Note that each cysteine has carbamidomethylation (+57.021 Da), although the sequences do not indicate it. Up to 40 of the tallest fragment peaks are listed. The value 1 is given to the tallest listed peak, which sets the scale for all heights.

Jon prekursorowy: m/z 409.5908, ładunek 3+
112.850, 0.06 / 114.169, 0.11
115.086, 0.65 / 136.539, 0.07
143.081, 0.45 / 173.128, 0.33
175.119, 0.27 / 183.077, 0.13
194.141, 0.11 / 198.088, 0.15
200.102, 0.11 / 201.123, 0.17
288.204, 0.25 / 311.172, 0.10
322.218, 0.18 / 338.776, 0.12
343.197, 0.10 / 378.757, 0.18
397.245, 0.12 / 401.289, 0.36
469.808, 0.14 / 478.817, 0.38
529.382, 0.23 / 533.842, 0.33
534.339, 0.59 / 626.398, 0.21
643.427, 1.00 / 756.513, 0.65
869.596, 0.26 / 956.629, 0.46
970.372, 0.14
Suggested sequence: AAQSLLNKLIR [high]
Modifications: none | Chemical formula: C54H99N17O15 | Theoretical neutral mass: 1225.7507 Da | Mass error: -0.1 ppm | Share of listed intensity explained: 86% | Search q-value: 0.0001 | Measured neutral mass: 1225.751 Da | Order not fixed by the main ion series: none
Matched peaks:
* 643.427 = y(5)
* 115.086 = a(2)
* 756.513 = y(6)
* 534.339 = y(9)-NH3++
* 956.629 = y(8)
* 143.081 = b(2)
* 478.817 = y(8)++
* 401.289 = y(3)
* 533.842 = y(9)-H2O++
* 173.128 = internal-SL-CO
* 175.119 = y(1)
* 869.596 = y(7)
* 288.204 = y(2)
* 529.382 = y(4)
* 626.398 = y(5)-NH3
* 322.218 = y(5)++
* 378.757 = y(6)++
* 201.123 = internal-SL
* 469.808 = y(8)-H2O++
* 200.102 = internal-AQ

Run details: Sample from Homo sapiens. Sample conditions: strain: HAP1; material: cells; genotype: ADO knockout, transfected with JUNB-FLAG plasmid; health: chronic myelogenous leukemia derived cell line; treatment: non-targeting control siRNA; dose: 25 nM siRNA; medium: IMDM; extract: JUNB-FLAG immunoprecipitation (Flag-Trap), Arg-C digest. Precursors were fragmented using HCD; instrument: Orbitrap Eclipse.